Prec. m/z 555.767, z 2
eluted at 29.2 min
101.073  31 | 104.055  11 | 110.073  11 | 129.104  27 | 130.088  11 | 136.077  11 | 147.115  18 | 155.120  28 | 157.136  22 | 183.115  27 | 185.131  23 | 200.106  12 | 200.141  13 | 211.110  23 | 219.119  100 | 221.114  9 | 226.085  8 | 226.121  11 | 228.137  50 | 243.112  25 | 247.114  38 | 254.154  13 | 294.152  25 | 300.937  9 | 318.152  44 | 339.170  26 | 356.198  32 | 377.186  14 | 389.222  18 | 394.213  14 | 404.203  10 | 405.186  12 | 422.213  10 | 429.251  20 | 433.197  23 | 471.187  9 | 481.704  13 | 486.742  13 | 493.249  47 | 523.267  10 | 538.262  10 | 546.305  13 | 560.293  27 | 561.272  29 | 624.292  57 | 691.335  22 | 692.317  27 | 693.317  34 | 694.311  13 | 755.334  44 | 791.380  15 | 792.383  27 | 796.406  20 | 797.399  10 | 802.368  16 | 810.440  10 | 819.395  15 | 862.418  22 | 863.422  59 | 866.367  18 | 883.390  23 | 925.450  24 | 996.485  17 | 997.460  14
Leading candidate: LNQMMAQM[Oxidation]K, 99%
Intensity explained: 40%; Observed mass: 1109.519 Da
Peak annotations:
101.073  31 = imm. Q | 104.055  11 = imm. M | 110.073  11 = ? | 129.104  27 = y1-H2O | 130.088  11 = y1-NH3 | 136.077  11 = ? | 147.115  18 = y1 | 155.120  28 = ? | 157.136  22 = ? | 183.115  27 = ? | 185.131  23 = ? | 200.106  12 = ? | 200.141  13 = a2 | 211.110  23 = b2-NH3 | 219.119  100 = ? | 221.114  9 = ? | 226.085  8 = ? | 226.121  11 = ? | 228.137  50 = b2 | 243.112  25 = ? | 247.114  38 = ? | 254.154  13 = ? | 294.152  25 = y2 | 300.937  9 = ? | 318.152  44 = ? | 339.170  26 = b3-NH3 | 356.198  32 = b3 | 377.186  14 = ? | 389.222  18 = ? | 394.213  14 = ? | 404.203  10 = y3-H2O | 405.186  12 = y3-NH3 | 422.213  10 = y3 | 429.251  20 = y4-CH4SO | 433.197  23 = ? | 471.187  9 = ? | 481.704  13 = ? | 486.742  13 = ? | 493.249  47 = y4 | 523.267  10 = ? | 538.262  10 = ? | 546.305  13 = ? | 560.293  27 = y5-CH4SO | 561.272  29 = ? | 624.292  57 = y5 | 691.335  22 = y6-CH4SO | 692.317  27 = ? | 693.317  34 = ? | 694.311  13 = ? | 755.334  44 = y6 | 791.380  15 = ? | 792.383  27 = ? | 796.406  20 = ? | 797.399  10 = ? | 802.368  16 = ? | 810.440  10 = ? | 819.395  15 = y7-CH4SO | 862.418  22 = ? | 863.422  59 = ? | 866.367  18 = y7-NH3 | 883.390  23 = y7 | 925.450  24 = ? | 996.485  17 = ? | 997.460  14 = ?
Probable co-eluting peptide: M[Oxidation]VAVMGDNQK, 2+, precursor 554.77. Ions: 247.114: b2 | 318.152: b3 | 389.222: y3 | 561.272: y5 | 791.380: y7 | 862.418: y8

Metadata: Conditions of this sample: material: bacterial cells; medium: meat simulation medium; time: exponential growth phase. Digestion was done with trypsin. The instrument was Q Exactive HF-X, and the fragmentation method was HCD.